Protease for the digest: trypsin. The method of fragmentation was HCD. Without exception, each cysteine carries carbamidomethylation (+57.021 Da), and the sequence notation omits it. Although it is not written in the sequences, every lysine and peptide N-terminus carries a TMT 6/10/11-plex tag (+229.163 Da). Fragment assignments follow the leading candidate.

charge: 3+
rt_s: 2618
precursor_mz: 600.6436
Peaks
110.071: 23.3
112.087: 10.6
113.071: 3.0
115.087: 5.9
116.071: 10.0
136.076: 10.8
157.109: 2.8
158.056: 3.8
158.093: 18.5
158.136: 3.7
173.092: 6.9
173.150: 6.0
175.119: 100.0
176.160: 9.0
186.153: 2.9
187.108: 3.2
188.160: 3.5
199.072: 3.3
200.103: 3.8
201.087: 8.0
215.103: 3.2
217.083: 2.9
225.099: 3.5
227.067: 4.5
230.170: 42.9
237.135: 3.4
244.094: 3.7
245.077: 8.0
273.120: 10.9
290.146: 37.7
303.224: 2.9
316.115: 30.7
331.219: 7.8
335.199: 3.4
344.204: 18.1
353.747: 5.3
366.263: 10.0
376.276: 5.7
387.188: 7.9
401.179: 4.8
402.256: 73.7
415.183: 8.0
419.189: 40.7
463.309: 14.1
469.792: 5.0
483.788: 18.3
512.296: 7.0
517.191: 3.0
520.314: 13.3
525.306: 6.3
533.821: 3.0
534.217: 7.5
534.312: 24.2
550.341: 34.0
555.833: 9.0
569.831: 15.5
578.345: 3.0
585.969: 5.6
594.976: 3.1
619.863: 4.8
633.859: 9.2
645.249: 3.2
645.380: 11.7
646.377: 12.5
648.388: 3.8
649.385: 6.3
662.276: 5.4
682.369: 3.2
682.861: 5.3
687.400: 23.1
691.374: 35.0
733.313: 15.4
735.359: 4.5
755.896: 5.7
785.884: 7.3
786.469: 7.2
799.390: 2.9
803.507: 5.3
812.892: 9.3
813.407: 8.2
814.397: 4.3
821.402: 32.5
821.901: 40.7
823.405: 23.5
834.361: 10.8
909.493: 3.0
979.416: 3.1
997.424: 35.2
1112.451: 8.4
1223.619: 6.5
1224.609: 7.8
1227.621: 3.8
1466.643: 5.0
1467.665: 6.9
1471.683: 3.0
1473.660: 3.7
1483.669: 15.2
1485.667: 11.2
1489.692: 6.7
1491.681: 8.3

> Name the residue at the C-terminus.
R, that is, arginine.

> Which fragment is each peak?
112.087 imm R-17
136.076 imm Y
157.109 y1-18
158.093 y1-17
173.092 internal-TA
175.119 y1
200.103 internal-AQ
217.083 internal-DE-28
227.067 internal-DE-18
230.170 intact tag
244.094 internal-QD
245.077 internal-DE
273.120 y2-17
290.146 y2
303.224 a1
331.219 b1
401.179 y3-18
402.256 b3^2
419.189 y3
483.788 b4^2
517.191 y4-17
525.306 b5-18^2
534.217 y4
534.312 b5^2
569.831 b6^2
594.976 p-17^3
633.859 b7^2
645.249 y5-17
662.276 y5
682.369 b8-18^2
682.861 b8-17^2
691.374 b8^2
733.313 y6
735.359 y10^2
755.896 b9^2
803.507 b3
813.407 b10^2
834.361 y7
979.416 y8-18
997.424 y8
1112.451 y9

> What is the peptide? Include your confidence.
TKDYTAQDEDR
Estimated probability: 0.99
Lower-ranked matches: none found

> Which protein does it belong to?
Putative lipoyltransferase 2, mitochondrial (Lipt2, Q9VN27), residues 60 to 70.